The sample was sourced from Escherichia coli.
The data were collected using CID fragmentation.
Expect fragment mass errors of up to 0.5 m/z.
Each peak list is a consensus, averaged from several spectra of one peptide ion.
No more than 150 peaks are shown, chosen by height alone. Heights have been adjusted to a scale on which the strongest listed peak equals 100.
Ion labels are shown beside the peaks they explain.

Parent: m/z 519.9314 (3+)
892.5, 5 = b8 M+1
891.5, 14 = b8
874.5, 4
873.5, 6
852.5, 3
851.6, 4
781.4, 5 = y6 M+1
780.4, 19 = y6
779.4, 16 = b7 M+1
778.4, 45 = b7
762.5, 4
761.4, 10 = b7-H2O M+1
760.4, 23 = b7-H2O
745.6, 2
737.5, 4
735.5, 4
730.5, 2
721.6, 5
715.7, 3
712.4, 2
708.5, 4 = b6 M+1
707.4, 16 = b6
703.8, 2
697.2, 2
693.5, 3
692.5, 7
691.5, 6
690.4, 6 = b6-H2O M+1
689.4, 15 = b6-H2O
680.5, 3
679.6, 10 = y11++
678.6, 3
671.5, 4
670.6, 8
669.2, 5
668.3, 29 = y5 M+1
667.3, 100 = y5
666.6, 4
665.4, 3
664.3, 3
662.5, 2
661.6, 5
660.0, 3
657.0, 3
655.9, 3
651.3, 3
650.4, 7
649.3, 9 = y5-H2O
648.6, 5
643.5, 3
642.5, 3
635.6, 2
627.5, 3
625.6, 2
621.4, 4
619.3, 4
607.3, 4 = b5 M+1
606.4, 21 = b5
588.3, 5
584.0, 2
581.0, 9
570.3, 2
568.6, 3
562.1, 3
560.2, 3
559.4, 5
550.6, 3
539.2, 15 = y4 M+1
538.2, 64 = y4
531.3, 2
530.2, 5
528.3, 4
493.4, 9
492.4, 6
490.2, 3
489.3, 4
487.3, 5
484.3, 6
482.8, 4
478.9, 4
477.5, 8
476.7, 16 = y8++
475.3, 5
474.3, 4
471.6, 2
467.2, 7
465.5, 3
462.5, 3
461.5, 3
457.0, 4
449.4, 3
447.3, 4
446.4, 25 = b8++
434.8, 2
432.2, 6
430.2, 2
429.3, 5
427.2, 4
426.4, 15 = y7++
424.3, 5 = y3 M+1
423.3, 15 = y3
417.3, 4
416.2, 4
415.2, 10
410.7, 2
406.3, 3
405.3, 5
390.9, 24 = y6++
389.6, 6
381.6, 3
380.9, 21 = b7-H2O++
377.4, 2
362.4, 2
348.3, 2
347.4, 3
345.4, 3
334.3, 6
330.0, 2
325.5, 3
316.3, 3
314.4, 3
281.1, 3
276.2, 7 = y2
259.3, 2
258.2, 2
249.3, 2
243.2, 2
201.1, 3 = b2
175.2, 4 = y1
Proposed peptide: VTEYLTAIEDFTR (very strong)
Mods: none; Explained intensity: 60%; Backbone bonds with an ion: 9 of 12; From protein: Adenylate cyclase (cyaA, P00936); Location: 309-321; Organism: Escherichia coli; Order not fixed by the main ion series: V1-T2, E3-L5